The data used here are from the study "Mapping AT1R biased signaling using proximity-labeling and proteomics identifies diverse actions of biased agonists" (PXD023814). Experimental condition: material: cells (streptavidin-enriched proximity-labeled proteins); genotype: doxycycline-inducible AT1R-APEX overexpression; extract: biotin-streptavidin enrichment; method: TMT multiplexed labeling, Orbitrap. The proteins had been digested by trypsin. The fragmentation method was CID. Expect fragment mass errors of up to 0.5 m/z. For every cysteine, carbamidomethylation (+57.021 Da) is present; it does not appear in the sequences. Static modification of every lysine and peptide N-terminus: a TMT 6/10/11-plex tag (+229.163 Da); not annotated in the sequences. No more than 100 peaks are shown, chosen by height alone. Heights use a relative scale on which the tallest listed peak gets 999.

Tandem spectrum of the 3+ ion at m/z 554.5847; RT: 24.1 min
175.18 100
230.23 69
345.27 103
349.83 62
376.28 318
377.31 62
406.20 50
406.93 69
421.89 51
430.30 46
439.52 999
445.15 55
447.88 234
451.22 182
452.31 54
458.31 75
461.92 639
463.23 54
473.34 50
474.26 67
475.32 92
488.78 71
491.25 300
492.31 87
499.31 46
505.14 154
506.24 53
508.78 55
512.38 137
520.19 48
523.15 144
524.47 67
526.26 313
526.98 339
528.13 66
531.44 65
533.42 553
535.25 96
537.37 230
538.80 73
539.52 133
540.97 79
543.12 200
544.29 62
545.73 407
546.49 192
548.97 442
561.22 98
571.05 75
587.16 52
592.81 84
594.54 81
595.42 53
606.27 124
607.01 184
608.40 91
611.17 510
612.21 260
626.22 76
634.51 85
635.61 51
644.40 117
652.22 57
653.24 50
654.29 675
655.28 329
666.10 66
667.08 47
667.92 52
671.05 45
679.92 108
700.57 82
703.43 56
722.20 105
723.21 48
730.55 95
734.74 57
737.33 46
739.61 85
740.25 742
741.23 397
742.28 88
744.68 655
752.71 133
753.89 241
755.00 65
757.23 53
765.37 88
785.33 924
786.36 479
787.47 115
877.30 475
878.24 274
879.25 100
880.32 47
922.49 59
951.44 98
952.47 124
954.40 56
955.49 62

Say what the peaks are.
439.52 [y6(2+)], 785.33 [b4], 740.25 [y5], 654.29 [b3], 744.68 [b9(2+)], 461.92 [b5(2+)], 611.17 [y4], 786.36 [b4 13C], 877.30 [y6], 741.23 [y5 13C], 655.28 [b3 13C], 526.26 [b6(2+)], 491.25 [b2], 878.24 [y6 13C], 612.21 [y4 13C], 451.22 [y3], 505.14 [y7(2+)], 606.27 [b7(2+)], 679.92 [b8(2+)], 722.20 [y5-H2O], 175.18 [y1], 492.31 [b2 13C], 922.49 [b5], 452.31 [y3 13C], 463.23 [a2]

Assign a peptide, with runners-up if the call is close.
FNYMHECFER
Probability correct: 99%